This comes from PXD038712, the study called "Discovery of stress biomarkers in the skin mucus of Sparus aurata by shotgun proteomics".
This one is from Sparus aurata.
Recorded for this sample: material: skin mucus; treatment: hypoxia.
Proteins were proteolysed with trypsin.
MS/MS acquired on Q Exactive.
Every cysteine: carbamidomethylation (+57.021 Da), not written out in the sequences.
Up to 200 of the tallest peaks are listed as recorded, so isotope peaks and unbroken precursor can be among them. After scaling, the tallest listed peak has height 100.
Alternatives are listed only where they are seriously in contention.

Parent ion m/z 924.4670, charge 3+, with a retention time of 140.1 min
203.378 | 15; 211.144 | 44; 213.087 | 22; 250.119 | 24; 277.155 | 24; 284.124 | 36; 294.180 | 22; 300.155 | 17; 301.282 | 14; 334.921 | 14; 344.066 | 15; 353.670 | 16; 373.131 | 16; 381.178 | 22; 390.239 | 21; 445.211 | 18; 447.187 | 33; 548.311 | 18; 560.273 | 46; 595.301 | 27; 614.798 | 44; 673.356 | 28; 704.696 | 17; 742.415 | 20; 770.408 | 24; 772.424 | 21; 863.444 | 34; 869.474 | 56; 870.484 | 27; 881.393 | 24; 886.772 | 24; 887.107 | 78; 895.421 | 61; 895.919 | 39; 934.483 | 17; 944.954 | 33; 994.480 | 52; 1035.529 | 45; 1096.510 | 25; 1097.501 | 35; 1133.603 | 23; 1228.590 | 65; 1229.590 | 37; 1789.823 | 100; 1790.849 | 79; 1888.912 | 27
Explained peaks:
y_4: 595.30
y_7: 881.39
y_8: 994.48
y_10: 1228.59
y_10 2+: 614.80
y_15: 1789.82
y_15 2+: 895.42
y_16: 1888.91
y_16 2+: 944.95
y_23 3+: 886.77
b_2: 211.14
b_7: 770.41
a_7: 742.42
internal-PGE: 284.12
internal-PPGE: 381.18
internal-YLI: 390.24
internal-PGEY: 447.19
internal-PGEYL: 560.27
internal-PGEYLI: 673.36
y_15 2+ iso1: 895.92
y_10 iso1: 1229.59
Ranked matches:
  LPPGEYLIVPSTFEPHLNGDFCIR: 0.90
Backbone bonds with an ion: 9 of 23
Neutral mass: 2770.379 Da